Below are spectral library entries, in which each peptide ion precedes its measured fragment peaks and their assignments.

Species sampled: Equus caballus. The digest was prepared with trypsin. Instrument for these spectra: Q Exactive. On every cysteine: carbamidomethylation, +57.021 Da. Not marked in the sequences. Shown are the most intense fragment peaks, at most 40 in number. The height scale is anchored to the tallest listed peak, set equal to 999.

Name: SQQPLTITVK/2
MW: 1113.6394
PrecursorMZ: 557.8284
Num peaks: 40
101.071 487 Imm-Q
105.066 845
110.072 349
120.081 232
127.087 131
129.102 645 y1-H2O
136.076 320
140.070 144
147.113 335 y1
152.082 219
171.113 121
173.128 120
175.119 332
180.077 305
181.061 265
183.149 197
199.071 185 b2-NH3
203.139 219
209.092 118
213.087 217
216.098 999 b2
231.098 238
242.150 190
246.181 111 y2
270.145 195
290.170 124
294.181 125 internal PLT-H2O
298.176 118
312.191 184 internal PLT
344.156 144 b3
347.229 228 y3
378.165 178
441.276 144 y8-H2O++
460.313 143 y4
501.265 170
502.249 434
508.312 114
561.360 159 y5
771.497 628 y7
882.533 179 y8-NH3
ID confidence: high, 99%

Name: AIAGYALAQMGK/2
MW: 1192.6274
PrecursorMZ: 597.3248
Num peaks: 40
101.071 49 Imm-Q
110.072 77
112.076 280
120.081 125
127.087 73
129.102 362 y1-H2O
130.087 49 y1-NH3
136.076 430 Imm-Y
140.071 396
147.113 135 y1
155.082 64
157.134 999 a2
159.092 53
185.129 446 b2
190.086 43
193.097 60 internal GY-CO
200.103 63 internal AQ
204.134 137 y2
221.092 45 internal GY
256.166 63 b3
268.166 110
292.129 159 internal AGY
294.181 60
304.129 54
313.187 85 b4
335.174 177 y3
363.166 128 internal AGYA
397.223 44
415.234 50
445.222 47 y4-H2O
446.206 90 y4-NH3
448.256 56 a5
463.234 87 y4
476.250 46 b5
534.271 161 y5
647.355 107 y6
718.391 135 y7
881.457 43 y8
938.474 65 y9
1009.512 122 y10
ID confidence: high, 99%